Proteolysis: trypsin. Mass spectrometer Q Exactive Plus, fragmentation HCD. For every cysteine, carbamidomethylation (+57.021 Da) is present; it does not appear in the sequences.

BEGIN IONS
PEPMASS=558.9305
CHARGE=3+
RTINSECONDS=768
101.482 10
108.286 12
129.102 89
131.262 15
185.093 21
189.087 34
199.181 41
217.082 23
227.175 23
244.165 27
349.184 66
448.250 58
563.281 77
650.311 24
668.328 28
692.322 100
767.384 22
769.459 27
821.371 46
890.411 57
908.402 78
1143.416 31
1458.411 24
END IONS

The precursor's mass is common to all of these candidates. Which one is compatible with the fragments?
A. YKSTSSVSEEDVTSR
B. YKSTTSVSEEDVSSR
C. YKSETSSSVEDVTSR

B = YKSTTSVSEEDVSSR. Matched fragment ions of the b and y series: 1 for A, 8 for B and 1 for C.

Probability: 98%
Annotated peaks: 189.087 int. ST | 217.082 int. SE | 349.184 y3 | 448.250 y4 | 563.281 y5 | 650.311 b6-H2O | 668.328 b6 | 692.322 y6 | 767.384 b7 | 821.371 y7 | 908.402 y8